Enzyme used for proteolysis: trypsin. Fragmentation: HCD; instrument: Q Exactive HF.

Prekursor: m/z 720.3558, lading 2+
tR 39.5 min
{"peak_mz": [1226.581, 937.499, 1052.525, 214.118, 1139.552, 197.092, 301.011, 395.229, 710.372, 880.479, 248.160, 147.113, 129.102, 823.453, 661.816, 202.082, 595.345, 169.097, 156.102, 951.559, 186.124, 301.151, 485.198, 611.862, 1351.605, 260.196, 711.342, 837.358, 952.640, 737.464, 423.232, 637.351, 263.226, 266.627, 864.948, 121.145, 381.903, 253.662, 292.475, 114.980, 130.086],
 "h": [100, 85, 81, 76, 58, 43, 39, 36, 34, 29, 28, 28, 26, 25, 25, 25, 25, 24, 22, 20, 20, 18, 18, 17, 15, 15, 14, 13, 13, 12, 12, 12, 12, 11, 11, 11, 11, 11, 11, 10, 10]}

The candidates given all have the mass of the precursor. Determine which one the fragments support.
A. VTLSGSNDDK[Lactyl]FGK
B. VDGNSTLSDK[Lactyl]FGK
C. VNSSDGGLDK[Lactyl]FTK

Answer: C

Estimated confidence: probable, 90%
Assignments: 129.10: y1-H2O; 130.09: y1-NH3; 147.11: y1; 186.12: a2; 197.09: b2-NH3; 202.08: internal NS; 214.12: b2; 248.16: y2; 301.15: b3; 395.23: y3; 485.20: b5-H2O; 595.35: y4; 661.82: y12-H2O^2; 710.37: y5; 711.34: p-H2O^2; 823.45: y6; 880.48: y7; 937.50: y8; 1052.53: y9; 1139.55: y10; 1226.58: y11